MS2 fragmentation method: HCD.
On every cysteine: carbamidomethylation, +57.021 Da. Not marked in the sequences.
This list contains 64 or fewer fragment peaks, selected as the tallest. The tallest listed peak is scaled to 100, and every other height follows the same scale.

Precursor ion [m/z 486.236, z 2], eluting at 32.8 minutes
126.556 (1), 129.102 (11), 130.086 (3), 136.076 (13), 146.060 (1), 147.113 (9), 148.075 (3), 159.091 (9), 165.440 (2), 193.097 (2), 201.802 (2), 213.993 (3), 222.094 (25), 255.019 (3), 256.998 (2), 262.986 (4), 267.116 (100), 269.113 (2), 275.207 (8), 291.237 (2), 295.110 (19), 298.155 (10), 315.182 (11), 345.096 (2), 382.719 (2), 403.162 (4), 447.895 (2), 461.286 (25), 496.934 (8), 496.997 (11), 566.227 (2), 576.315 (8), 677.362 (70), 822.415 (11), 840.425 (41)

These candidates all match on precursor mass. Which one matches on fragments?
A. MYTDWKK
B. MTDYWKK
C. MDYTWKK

Answer: A, MYTDWKK. Number of matched b and y ions: 7 for A, 4 for B and 4 for C.

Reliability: 0.99
Fragment ions: 267.116 a2+; 677.362 y5+; 840.425 y6+; 461.286 y3+; 295.110 b2+; 136.076 Y immonium; 822.415 y6-H2O+; 129.102 y1-H2O+; 315.182 WK internal; 159.091 W immonium; 147.113 y1+; 275.207 y2+; 576.315 y4+; 403.162 TDW internal; 130.086 y1-NH3+; 566.227 YTDW internal